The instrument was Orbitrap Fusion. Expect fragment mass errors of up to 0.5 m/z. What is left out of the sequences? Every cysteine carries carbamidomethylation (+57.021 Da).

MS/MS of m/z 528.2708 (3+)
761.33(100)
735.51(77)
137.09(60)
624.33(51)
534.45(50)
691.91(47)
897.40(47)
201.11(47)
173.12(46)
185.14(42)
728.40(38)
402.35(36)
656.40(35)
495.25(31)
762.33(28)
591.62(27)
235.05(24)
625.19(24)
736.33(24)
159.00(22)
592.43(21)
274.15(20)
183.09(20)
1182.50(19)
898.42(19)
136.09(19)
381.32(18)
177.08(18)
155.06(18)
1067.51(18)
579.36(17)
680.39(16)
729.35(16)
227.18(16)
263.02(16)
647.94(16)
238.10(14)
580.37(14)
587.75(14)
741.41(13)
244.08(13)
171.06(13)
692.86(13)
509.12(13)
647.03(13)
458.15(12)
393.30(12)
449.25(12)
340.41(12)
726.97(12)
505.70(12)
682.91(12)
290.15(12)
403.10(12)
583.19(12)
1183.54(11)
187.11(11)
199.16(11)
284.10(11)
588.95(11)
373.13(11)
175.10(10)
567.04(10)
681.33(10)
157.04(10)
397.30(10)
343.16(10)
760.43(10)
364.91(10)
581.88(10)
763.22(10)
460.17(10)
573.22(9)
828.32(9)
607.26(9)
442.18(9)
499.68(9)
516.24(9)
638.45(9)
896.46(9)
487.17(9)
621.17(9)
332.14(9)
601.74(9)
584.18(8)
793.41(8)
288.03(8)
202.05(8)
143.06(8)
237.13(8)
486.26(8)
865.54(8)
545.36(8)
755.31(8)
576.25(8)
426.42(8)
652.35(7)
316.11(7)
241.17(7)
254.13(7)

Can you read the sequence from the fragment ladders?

The neutral mass is 1581.791 Da for the 3+ precursor at m/z 528.2708.

y ions in order from the C-terminus, measured from water plus a proton (19.018):
y? 185.14: +166.12 = a gap that this step does not resolve
y? 332.14: +147.00 = F
y? 495.25: +163.11 = Y
y? 624.33: +129.08 = E
y? 761.33: +137.00 = H
y? 897.40: +136.07 = a gap that this step does not resolve
y? 1067.51: +170.11 = a mass that would fit A + V, or G + L/I
y? 1182.50: +114.99 = D
Delta (MH+ - last y): 400.30 = a gap that this step does not resolve

b series (read from the N-terminus; start 1.007, a proton):
b2 201.11: +200.10 = a mass that would fit A + E, or L/I + S, or T + V
b? 516.24: +315.13 = a mass that would fit E + W
b? 573.22: +56.98 = G

The complement of y 1182.50 lies 200.20 from b 201.11: a mass that would fit A + E, or L/I + S, or T + V
The complement of y 897.40 lies 113.19 from b 573.22: L/I

Result: [200.10][200.20]DGL[136.07]HEYF[166.12], incomplete where a mass is shown. L = Leu or Ile.

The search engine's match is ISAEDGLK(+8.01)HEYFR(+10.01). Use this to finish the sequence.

Gap 200.10 -> IS (200.116)
Gap 200.20 -> AE (200.080)
Gap 136.07 -> K(+8.01) (136.109)
Gap 166.12 -> R(+10.01) (166.109)
Whole peptide: calculated 1581.791 Da, measured 1581.791.

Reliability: confident
Peak identities: y1 +R(+10.01) (185.14), y2 +F (332.14), y3 +Y (495.25), y4 +E (624.33), y5 +H (761.33), y5 2+ (381.32), y6 +K(+8.01) (897.40), y6 2+ (449.25), y7 2+ +L (505.70), y8 +G (1067.51), y8 2+ (534.45), y9 +D (1182.50), y10 2+ +E (656.40), y11 2+ +A (691.91), y12 2+ +S (735.51), b2 +IS (201.11), b5 +AED (516.24), b6 +G (573.22), y4-NH3 (607.26), b2-H2O (183.09), b3-H2O (254.13), a2 (173.12), imm. Y (136.09), y4 M+1 (625.19), y5 M+1 (762.33), y6 M+1 (898.42), y9 M+1 (1183.54)